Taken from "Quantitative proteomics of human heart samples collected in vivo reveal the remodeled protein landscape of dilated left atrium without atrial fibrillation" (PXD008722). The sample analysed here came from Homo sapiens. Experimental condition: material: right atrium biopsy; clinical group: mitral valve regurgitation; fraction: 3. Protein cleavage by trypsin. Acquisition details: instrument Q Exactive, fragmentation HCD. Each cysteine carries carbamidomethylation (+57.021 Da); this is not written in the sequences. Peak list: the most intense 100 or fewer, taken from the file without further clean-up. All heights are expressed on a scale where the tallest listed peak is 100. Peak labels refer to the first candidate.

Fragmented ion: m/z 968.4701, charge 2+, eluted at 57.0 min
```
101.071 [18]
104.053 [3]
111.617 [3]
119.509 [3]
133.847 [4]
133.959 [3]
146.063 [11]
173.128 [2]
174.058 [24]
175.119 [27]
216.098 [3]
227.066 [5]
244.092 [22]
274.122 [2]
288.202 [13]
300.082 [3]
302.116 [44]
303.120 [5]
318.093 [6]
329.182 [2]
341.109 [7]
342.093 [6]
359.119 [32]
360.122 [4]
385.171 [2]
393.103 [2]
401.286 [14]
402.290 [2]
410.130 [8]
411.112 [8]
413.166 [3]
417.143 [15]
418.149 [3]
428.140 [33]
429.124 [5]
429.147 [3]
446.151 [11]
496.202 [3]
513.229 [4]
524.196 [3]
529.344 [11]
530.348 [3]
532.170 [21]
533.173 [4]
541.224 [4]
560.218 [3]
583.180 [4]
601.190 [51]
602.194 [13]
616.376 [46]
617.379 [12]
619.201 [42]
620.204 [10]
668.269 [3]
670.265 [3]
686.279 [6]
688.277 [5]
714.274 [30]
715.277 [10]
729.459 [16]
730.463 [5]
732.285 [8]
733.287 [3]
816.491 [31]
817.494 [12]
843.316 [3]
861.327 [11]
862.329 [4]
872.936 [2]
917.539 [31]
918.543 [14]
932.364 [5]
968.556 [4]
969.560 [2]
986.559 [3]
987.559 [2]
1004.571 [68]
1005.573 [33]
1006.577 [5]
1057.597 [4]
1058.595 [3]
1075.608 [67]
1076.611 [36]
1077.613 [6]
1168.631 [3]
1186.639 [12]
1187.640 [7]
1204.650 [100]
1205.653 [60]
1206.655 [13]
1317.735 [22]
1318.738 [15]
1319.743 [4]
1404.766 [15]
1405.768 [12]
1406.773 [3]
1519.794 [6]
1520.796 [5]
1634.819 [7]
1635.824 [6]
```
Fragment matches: 175.119 y1; 288.202 y2; 401.286 y3; 529.344 y4; 616.376 y5; 729.459 y6; 816.491 y7; 917.539 y8; 1004.571 y9; 1075.608 y10; 1204.650 y11; 1317.735 y12; 1404.766 y13; 1519.794 y14; 1634.819 y15; 174.058 b1; 302.116 b2; 417.143 b3; 532.170 b4; 619.201 b5; 732.285 b6; 861.327 b7; 932.364 b8; 986.559 y9-H2O; 1057.597 y10-H2O; 1186.639 y11-H2O; 872.936 y16-H2O++; 601.190 b5-H2O; 714.274 b6-H2O; 843.316 b7-H2O; 146.063 a1; 274.122 a2; 216.098 SQ internal; 244.092 QD internal; 300.082 DDS-H2O internal; 318.093 DDS internal; 329.182 ISQ internal; 359.119 QDD internal; 446.151 QDDS internal; 101.071 imm. Q; 104.053 imm. M; 303.120 b2 M+1; 360.122 QDD internal M+1; 402.290 y3 M+1; 418.149 b3 M+1; 530.348 y4 M+1; 533.173 b4 M+1; 602.194 b5-H2O M+1; 617.379 y5 M+1; 620.204 b5 M+1; 715.277 b6-H2O M+1; 730.463 y6 M+1; 733.287 b6 M+1; 817.494 y7 M+1; 862.329 b7 M+1; 918.543 y8 M+1; 987.559 y9-H2O M+1; 1005.573 y9 M+1; 1006.577 y9 M+2; 1058.595 y10-H2O M+1; 1076.611 y10 M+1; 1077.613 y10 M+2; 1187.640 y11-H2O M+1; 1205.653 y11 M+1; 1206.655 y11 M+2; 1318.738 y12 M+1; 1319.743 y12 M+2; 1405.768 y13 M+1; 1406.773 y13 M+2; 1520.796 y14 M+1; 1635.824 y15 M+1
Likeliest peptide: [Acetyl]-MQDDSIEASTSISQLLR, almost certain
PTMs: acetylation on the N-terminus; Formula: C79H134N22O32S; Protein match: Myopalladin (MYPN, Q86TC9); Protein positions: 1-17; Neutral mass: 1934.926 Da